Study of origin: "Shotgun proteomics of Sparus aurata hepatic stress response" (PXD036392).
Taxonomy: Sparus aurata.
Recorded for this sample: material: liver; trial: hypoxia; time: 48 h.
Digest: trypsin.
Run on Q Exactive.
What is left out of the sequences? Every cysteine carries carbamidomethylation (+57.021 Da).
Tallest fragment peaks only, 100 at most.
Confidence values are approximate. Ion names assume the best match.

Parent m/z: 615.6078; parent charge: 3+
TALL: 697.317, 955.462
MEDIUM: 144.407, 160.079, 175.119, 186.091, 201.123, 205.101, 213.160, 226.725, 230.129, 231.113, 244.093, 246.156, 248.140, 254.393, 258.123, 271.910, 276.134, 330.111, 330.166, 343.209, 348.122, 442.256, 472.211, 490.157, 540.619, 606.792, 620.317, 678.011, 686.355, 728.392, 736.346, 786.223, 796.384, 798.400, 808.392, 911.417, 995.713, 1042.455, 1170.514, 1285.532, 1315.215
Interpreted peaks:
mz,ion
697.317,y5
1042.455,y8
796.384,y6
1170.514,y9
911.417,y7
205.101,a2
175.119,y1
348.122,b3
330.111,b3-H2O
472.211,y3
1285.532,y10
490.157,int. DQMD
330.166,int. TDI
Top candidate: MTDIVDQMDVPQHCR (99%)
Formula: C74H121N23O26S3
Calculated monoisotopic mass: 1843.8015 Da
Precursor error: +0.0 ppm
Bonds covered: 9 of 14
Protein: Phytanoyl-CoA dioxygenase domain-containing protein 1 (PHYHD1, A0A671W6S3)
Protein positions: 50-64
Organism: Sparus aurata
Measured neutral mass: 1843.802 Da